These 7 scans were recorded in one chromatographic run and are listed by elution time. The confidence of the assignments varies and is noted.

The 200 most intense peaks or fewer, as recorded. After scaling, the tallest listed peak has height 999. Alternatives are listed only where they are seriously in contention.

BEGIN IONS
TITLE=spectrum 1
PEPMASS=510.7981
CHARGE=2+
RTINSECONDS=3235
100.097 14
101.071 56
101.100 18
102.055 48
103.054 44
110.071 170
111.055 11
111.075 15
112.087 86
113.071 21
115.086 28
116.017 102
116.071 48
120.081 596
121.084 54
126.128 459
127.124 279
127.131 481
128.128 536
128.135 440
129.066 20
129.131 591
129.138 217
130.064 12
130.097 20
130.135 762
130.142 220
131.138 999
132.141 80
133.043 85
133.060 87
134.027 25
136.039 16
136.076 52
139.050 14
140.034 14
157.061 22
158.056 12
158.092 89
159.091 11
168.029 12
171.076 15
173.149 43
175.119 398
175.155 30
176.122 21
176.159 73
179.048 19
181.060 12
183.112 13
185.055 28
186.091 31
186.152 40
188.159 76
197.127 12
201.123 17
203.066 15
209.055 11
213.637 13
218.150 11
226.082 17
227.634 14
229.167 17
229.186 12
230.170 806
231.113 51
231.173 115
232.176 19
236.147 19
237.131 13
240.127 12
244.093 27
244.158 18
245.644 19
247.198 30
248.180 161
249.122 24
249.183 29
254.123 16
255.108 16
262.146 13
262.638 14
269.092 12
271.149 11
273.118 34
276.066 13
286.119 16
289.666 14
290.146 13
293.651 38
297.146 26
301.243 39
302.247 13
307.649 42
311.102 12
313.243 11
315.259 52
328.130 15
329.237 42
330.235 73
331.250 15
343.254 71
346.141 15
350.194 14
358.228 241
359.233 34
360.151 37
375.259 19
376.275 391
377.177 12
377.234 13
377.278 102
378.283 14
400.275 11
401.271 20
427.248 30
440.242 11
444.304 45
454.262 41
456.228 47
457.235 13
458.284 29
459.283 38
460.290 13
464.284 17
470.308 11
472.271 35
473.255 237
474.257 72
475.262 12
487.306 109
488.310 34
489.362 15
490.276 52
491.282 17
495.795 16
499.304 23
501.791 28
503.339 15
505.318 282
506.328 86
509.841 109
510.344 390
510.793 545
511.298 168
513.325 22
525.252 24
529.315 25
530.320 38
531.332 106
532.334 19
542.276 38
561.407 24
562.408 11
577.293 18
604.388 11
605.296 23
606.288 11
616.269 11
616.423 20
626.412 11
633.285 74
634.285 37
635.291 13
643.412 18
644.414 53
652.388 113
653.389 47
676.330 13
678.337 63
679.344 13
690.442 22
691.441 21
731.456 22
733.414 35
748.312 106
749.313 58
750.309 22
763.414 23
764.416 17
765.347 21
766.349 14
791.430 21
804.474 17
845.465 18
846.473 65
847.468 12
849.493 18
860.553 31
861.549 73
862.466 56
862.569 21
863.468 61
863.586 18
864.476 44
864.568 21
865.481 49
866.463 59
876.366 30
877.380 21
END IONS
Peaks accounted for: Imm-R-NH3 112.087, reporter ion 126.128, reporter ion 127.124, reporter ion 127.131, reporter ion 128.128, reporter ion 128.135, reporter ion 129.131, reporter ion 129.138, reporter ion 130.135, reporter ion 130.142, reporter ion 131.138, reporter ion M+1 132.141, y1-NH3 158.092, y1 175.119, y1 M+1 176.122, tag ion 230.170, tag ion M+1 231.173, tag ion M+2 232.176, y2-NH3 273.118, y2 290.146, a1 315.259, b1 343.254, y3-NH3 360.151, y3 377.177, b2 444.304, precursor-H2O++ 501.791, a3 503.339, precursor++ 510.793, precursor++ M+1 511.298, b3-H2O 513.325, b3 531.332, b3 M+1 532.334, y5 577.293, a4 616.423, b4-H2O 626.412, b4 644.414, y6 678.337, y6 M+1 679.344, b5 731.456, b6 846.473
Best candidate: [TMT6plex]-LTSLSDR
Conf.: 98%
Formula: C40[13C]4H78N11[15N]O15
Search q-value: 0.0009

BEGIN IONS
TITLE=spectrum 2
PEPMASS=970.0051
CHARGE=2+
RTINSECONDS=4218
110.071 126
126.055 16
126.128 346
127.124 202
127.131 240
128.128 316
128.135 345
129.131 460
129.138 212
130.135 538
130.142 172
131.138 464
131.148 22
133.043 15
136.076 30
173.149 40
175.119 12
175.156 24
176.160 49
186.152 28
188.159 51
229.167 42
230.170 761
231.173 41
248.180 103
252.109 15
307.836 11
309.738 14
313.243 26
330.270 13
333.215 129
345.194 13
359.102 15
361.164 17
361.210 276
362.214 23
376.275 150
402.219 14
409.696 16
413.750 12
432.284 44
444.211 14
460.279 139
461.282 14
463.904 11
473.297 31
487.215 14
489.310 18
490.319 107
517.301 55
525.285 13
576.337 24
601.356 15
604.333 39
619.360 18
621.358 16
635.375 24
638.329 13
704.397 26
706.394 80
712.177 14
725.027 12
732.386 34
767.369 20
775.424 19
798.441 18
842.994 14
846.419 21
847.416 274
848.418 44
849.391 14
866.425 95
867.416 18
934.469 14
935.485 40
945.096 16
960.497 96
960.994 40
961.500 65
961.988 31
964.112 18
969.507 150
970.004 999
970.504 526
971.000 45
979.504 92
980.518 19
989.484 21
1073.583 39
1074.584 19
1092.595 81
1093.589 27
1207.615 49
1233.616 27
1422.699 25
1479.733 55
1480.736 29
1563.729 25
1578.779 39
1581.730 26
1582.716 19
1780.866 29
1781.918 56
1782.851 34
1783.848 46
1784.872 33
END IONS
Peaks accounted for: reporter ion 126.128, reporter ion 127.124, reporter ion 127.131, reporter ion 128.128, reporter ion 128.135, reporter ion 129.131, reporter ion 129.138, reporter ion 130.135, reporter ion 130.142, reporter ion 131.138, reporter ion 131.148, Imm-C(cam) 133.043, tag ion 230.170, tag ion M+1 231.173, a1 333.215, b1 361.210, b1 M+1 362.214, y1 376.275, a2 432.284, int. SQDI 444.211, b2 460.279, b2 M+1 461.282, y2-NH3 473.297, a3 489.310, y2 490.319, b3 517.301, a4 576.337, y3-H2O 601.356, b4 604.333, y3 619.360, a5 704.397, y4 706.394, b5 732.386, b6 847.416, b6 M+1 848.418, y5-NH3 849.391, y5 866.425, b7 960.497, b7 M+1 961.500, precursor++ 970.004, precursor++ M+1 970.504, precursor++ M+2 971.000, y6 979.504, b8 1073.583, b8 M+1 1074.584, y7 1092.595, y7 M+1 1093.589, y8 1207.615, b9 1233.616, y10 1422.699, y11 1479.733, y11 M+1 1480.736, b12 1563.729, y12 1578.779
Best candidate: [TMT6plex]-MVGSQDILC[Carbamidomethyl]SENK[TMT6plex]
Conf.: 99%
Formula: C75[13C]8H141N19[15N]2O27S2
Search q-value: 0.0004

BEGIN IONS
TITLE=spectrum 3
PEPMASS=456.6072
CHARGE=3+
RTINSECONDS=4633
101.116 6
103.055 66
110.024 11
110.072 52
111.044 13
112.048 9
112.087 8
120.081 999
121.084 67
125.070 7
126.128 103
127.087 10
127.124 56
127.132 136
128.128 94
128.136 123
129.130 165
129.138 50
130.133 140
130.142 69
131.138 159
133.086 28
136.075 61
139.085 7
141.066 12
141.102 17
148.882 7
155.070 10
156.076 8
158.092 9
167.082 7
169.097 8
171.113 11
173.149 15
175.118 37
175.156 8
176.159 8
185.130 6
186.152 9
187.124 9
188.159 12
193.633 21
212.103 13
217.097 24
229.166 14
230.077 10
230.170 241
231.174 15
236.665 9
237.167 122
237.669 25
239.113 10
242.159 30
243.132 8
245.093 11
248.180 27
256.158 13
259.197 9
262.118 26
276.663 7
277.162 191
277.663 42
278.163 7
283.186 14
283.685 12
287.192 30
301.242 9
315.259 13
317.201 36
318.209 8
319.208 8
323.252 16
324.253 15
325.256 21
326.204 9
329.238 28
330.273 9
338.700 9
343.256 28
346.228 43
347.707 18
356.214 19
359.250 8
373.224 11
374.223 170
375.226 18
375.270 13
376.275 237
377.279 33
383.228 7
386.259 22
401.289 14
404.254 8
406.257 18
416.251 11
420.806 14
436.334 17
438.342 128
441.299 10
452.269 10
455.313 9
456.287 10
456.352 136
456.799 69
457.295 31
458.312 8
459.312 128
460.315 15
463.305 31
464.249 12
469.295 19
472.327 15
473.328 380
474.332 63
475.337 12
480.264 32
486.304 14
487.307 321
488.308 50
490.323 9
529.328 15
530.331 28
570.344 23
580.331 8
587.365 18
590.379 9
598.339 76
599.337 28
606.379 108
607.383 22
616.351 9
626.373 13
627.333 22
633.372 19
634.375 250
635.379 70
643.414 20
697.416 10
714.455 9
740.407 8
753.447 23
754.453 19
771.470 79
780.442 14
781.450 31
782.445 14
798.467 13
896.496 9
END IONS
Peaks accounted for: Imm-F 120.081, Imm-F M+1 121.084, reporter ion 126.128, reporter ion 127.124, reporter ion 127.132, reporter ion 128.128, reporter ion 128.136, reporter ion 129.130, reporter ion 129.138, reporter ion 130.133, reporter ion 130.142, reporter ion 131.138, int. NP 212.103, tag ion 230.170, tag ion M+1 231.174, y2++ 237.167, y2++ M+1 237.669, a1 259.197, int. FN 262.118, b1 287.192, a2 346.228, b2-H2O 356.214, y1-NH3 359.250, b2 374.223, b2 M+1 375.226, y1 376.275, y1 M+1 377.279, a3 459.312, a3 M+1 460.315, b3-H2O 469.295, y2 473.328, y2 M+1 474.332, y2 M+2 475.337, b3 487.307, b3 M+1 488.308, y3-NH3 570.344, y3 587.365, a4 606.379, a4 M+1 607.383, b4 634.375, b4 M+1 635.379, a5 753.447, a5 M+1 754.453, b5 781.450
Best candidate: [TMT6plex]-GSLFFNPK[TMT6plex]
Conf.: 99%
Formula: C60[13C]8H104N12[15N]2O15
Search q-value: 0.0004

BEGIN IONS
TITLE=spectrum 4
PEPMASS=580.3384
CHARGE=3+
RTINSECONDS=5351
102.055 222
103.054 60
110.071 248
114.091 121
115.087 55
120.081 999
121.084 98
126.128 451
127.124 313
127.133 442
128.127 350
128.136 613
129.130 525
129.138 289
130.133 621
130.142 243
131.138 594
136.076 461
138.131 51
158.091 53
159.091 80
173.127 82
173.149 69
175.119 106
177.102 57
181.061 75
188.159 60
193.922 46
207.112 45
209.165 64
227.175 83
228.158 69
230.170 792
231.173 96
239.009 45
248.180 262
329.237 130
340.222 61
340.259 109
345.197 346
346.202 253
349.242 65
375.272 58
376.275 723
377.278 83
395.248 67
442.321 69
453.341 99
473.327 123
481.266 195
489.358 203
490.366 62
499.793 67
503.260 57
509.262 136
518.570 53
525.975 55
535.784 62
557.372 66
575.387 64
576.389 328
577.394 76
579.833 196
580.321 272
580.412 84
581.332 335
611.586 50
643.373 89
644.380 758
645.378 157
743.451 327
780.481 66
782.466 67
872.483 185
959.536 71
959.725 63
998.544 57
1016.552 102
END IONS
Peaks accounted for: Imm-E 102.055, Imm-F 120.081, Imm-F M+1 121.084, reporter ion 126.128, reporter ion 127.124, reporter ion 127.133, reporter ion 128.127, reporter ion 128.136, reporter ion 129.130, reporter ion 129.138, reporter ion 130.133, reporter ion 130.142, reporter ion 131.138, tag ion 230.170, tag ion M+1 231.173, b1 329.237, y1 376.275, y1 M+1 377.278, b2 442.321, y2 489.358, y2 M+1 490.366, y3 576.389, y3 M+1 577.394, b4 644.380, b4 M+1 645.378, b5 743.451, y5 780.481, b6 872.483, b7 959.536, b8-H2O 998.544, b8 1016.552
Best candidate: [TMT6plex]-VLSDVESGFSLK[TMT6plex]
Conf.: 99%
Formula: C73[13C]8H133N15[15N]2O24
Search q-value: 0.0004

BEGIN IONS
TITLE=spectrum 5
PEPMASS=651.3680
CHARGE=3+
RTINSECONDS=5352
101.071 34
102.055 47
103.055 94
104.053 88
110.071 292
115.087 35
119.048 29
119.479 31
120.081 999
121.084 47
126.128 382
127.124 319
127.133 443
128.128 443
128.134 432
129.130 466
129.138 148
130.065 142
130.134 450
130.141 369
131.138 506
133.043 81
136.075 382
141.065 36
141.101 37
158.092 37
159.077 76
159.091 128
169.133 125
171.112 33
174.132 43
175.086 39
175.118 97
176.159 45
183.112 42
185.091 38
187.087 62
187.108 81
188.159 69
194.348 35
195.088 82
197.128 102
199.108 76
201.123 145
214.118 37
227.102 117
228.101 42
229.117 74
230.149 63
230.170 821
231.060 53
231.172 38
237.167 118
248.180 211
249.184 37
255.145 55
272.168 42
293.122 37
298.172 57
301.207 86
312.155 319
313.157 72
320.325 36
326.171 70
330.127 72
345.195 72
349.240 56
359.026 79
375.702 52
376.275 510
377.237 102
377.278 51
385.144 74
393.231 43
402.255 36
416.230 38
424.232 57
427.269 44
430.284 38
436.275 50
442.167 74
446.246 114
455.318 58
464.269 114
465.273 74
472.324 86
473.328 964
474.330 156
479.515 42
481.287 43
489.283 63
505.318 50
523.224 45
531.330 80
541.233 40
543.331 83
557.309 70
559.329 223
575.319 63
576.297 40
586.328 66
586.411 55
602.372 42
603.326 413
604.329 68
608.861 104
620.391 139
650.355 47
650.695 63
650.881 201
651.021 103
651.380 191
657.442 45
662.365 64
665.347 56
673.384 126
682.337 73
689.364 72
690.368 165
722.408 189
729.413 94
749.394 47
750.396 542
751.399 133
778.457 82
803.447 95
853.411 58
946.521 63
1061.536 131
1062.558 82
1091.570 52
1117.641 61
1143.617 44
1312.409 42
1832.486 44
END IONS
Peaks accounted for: Imm-F 120.081, Imm-F M+1 121.084, reporter ion 126.128, reporter ion 127.124, reporter ion 127.133, reporter ion 128.128, reporter ion 128.134, reporter ion 129.130, reporter ion 129.138, reporter ion 130.134, reporter ion 130.141, reporter ion 131.138, tag ion 230.170, tag ion M+1 231.172, y2++ 237.167, b1 301.207, int. PVD 312.155, int. PVD M+1 313.157, y1 376.275, y1 M+1 377.278, b2 402.255, y2-H2O 455.318, y2 473.328, y2 M+1 474.330, b3 489.283, b4 603.326, b4 M+1 604.329, y3 620.391, b5 750.396, b5 M+1 751.399, y5 778.457, b7 946.521, b8 1061.536
Best candidate: [TMT6plex]-ATSNFPVDLSAFPK[TMT6plex]
Conf.: 99%
Formula: C85[13C]8H144N18[15N]2O25
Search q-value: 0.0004

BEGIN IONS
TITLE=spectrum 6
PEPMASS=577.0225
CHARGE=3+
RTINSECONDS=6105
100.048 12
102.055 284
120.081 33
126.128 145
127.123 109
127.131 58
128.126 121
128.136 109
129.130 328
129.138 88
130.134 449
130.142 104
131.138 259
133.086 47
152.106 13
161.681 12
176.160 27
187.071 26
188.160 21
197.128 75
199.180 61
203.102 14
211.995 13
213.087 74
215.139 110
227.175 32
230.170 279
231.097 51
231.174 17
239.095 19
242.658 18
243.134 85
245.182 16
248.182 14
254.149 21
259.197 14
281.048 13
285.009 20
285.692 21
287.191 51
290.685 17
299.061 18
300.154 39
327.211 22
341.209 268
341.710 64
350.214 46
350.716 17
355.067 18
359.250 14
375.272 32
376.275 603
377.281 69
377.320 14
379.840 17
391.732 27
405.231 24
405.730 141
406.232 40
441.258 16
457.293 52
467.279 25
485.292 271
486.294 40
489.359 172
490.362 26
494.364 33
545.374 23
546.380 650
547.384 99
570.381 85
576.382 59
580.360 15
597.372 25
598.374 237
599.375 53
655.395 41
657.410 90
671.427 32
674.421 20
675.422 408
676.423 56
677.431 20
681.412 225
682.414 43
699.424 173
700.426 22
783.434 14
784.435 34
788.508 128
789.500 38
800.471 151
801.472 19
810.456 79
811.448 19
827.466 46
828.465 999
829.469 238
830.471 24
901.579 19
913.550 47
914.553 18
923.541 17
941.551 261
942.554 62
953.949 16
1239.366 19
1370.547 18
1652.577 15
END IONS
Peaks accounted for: Imm-E 102.055, reporter ion 126.128, reporter ion 127.123, reporter ion 127.131, reporter ion 128.126, reporter ion 128.136, reporter ion 129.130, reporter ion 129.138, reporter ion 130.134, reporter ion 130.142, reporter ion 131.138, int. EG 187.071, int. TL-H2O 197.128, int. IL-CO 199.180, int. TE-CO 203.102, int. TE-H2O 213.087, int. TL 215.139, int. IL 227.175, tag ion 230.170, int. TE 231.097, tag ion M+1 231.174, int. EI 243.134, y2++ 245.182, a1 259.197, b1 287.191, int. LEG 300.154, y1-NH3 359.250, y1 376.275, y1 M+1 377.281, a3 457.293, b3-H2O 467.279, b3 485.292, b3 M+1 486.294, y2 489.359, y2 M+1 490.362, y3 546.380, y3 M+1 547.384, a4 570.381, b4-H2O 580.360, b4 598.374, b4 M+1 599.375, y4-H2O 657.410, a5 671.427, y4 675.422, y4 M+1 676.423, y4 M+2 677.431, b5-H2O 681.412, b5-H2O M+1 682.414, b5 699.424, b5 M+1 700.426, y5 788.508, a6 800.471, a6 M+1 801.472, b6-H2O 810.456, b6 828.465, b6 M+1 829.469, b6 M+2 830.471, a7 913.550, a7 M+1 914.553, b7-H2O 923.541, b7 941.551, b7 M+1 942.554
Best candidate: [TMT6plex]-GPTLTEILEGLK[TMT6plex]
Conf.: 99%
Formula: C73[13C]8H139N15[15N]2O23
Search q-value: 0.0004

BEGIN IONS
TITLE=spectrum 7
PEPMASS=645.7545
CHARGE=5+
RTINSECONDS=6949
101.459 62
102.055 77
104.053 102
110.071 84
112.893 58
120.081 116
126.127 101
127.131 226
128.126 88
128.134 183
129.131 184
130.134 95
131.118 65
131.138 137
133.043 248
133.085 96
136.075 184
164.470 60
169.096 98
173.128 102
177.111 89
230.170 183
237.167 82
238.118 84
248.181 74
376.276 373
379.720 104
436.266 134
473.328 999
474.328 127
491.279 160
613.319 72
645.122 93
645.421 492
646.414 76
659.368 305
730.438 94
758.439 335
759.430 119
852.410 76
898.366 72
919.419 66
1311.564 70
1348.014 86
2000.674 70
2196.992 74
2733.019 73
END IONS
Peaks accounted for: Imm-M 104.053, Imm-F 120.081, reporter ion 126.127, reporter ion 127.131, reporter ion 128.126, reporter ion 128.134, reporter ion 129.131, reporter ion 130.134, reporter ion 131.138, Imm-C(cam) 133.043, Imm-Y 136.075, int. PA 169.096, tag ion 230.170, y2++ 237.167, y1 376.276, y2 473.328, y2 M+1 474.328, b2 491.279, b4 659.368, a5 730.438, b5 758.439
Best candidate: [TMT6plex]-NFPAVLAGSLYTMSSQLTLPASLC[Carbamidomethyl]PK[TMT6plex]
Conf.: 60%
Next best: anything else (40%)

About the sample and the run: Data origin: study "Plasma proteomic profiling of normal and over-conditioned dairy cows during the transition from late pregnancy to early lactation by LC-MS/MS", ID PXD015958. The sample was prepared from Bos taurus. Recorded for this sample: strain: Holstein; material: blood plasma. The proteins were cleaved with trypsin. Data were collected on Q Exactive Plus.